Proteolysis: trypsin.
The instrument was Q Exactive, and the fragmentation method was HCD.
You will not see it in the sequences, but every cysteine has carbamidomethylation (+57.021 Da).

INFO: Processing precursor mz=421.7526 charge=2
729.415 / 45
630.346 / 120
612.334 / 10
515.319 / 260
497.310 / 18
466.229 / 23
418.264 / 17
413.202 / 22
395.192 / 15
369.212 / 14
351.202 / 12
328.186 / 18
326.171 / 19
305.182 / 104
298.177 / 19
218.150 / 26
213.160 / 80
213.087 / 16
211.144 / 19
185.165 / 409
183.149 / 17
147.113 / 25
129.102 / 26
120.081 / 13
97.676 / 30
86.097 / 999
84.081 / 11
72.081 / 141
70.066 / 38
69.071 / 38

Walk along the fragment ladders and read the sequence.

A precursor at m/z 421.7526 with charge 2+ means a neutral mass of 841.491 Da.

y series, C-terminal end first, starting from the mass of water plus a proton (19.018):
y1 147.113: +128.095 = K
y2 218.150: +71.037 = A
y3 305.182: +87.032 = S
y4 418.264: +113.082 = L/I
y5 515.319: +97.055 = P
y6 630.346: +115.027 = D
y7 729.415: +99.069 = V
MH+ minus the last y ion: 113.08 = L/I

b series | from N-terminus | start H+ (1.007):
b2 213.160: +212.153 = possibly L/I + V (order not shown)
b3 328.186: +115.026 = D

We match the spectrum to IVDPLSAK, calculated mass 841.491 Da. Telling L from I takes more than these masses.

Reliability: 99%
Peak annotations: imm L/I at 86.097, a2 at 185.165, y5 at 515.319, imm V at 72.081, y6 at 630.346, y3 at 305.182, b2 at 213.160, y7 at 729.415, imm P at 70.066, y1-H2O at 129.102, y2 at 218.150, y1 at 147.113, int(DPLS) at 413.202, int(PLS) at 298.177, int(PL) at 211.144, int(DPL) at 326.171, b3 at 328.186, y5-H2O at 497.310, int(PL-CO) at 183.149, y4 at 418.264, int(DP) at 213.087, int(PLSA) at 369.212, imm K-NH3 at 84.081, y6-H2O at 612.334